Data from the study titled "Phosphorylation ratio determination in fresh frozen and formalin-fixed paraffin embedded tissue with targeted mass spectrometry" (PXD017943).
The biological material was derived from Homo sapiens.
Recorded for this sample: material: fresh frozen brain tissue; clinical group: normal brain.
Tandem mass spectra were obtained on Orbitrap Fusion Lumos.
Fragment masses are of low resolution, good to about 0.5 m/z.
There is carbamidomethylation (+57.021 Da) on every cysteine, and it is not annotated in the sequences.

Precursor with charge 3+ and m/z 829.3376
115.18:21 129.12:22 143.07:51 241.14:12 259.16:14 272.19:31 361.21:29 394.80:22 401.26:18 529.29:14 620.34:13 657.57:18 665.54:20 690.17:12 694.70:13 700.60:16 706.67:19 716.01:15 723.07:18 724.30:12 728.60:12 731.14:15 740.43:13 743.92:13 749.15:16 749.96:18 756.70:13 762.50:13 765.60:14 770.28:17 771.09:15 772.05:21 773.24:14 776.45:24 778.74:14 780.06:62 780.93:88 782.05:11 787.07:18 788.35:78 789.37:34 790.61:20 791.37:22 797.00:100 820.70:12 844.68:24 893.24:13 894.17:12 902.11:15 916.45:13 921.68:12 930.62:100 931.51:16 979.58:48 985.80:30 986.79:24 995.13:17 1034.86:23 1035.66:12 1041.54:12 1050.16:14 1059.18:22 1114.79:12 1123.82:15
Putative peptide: AAEEQGDDQDSEKS[+79.9663]KPAGSDGER
How sure: 70%
Could also be: AAEEQGDDQDS[+79.9663]EKSKPAGSDGER, 30%
These differ only in where the modification sits.
Species: Homo sapiens; Measured neutral mass: 2484.991 Da
Peak assignments, taking the likeliest candidate:
| m/z | ion |
|---|---|
| 361.21 | y3 |
| 620.34 | y6 |
| 788.35 | y8 |
| 394.80 | y8(2+) |
| 916.45 | y9 |
| 772.05 | y14(2+) |
| 893.24 | y16(2+) |
| 979.58 | y18(2+) |
| 143.07 | b2 |
| 272.19 | b3 |
| 401.26 | b4 |
| 529.29 | b5 |
| 723.07 | y14-H3PO4(2+) |
| 787.07 | y15-H3PO4(2+) |
| 902.11 | y17-H3PO4(2+) |
| 930.62 | y18-H3PO4(2+) |
| 115.18 | a2 |
| 797.00 | precursor-H3PO4(3+) |
| 789.37 | y8 M+1 |